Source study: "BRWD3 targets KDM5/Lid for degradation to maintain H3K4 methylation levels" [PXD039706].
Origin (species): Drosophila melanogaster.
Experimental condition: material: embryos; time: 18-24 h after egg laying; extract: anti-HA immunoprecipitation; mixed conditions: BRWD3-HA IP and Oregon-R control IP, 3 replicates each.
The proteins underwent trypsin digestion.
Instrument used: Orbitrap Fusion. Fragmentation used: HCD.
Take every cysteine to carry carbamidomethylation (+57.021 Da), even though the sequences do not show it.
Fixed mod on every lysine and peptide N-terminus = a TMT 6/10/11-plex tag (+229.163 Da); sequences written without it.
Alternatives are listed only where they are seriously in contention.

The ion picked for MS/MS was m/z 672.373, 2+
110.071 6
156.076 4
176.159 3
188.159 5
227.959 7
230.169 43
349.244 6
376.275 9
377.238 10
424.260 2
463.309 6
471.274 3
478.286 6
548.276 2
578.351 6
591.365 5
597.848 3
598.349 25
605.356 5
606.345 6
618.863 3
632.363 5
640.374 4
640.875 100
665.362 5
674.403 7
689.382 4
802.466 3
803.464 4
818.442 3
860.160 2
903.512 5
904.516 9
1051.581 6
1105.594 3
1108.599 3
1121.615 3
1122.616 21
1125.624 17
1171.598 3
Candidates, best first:
#1 FTQM[Oxidation]QSK (0.90)
Mods: oxidation on M4 | Molecular formula: C53[13C]8H100N12[15N]2O17S | Backbone bonds with an ion: 6 of 6 | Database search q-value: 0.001 | Protein's organism: Drosophila melanogaster | Stretches of unproven order: none
Fragment matches: intact tag at 230.169, a1+ at 349.244, y1+ at 376.275, b1+ at 377.238, y2+ at 463.309, b2+ at 478.286, a3+ at 578.351, y3+ at 591.365, b3+ at 606.345, parent-CH4SO++ at 640.374, y4-CH4SO+ at 674.403, b4-CH4SO+ at 689.382, y5-CH4SO+ at 802.466, y6-CH4SO+ at 903.512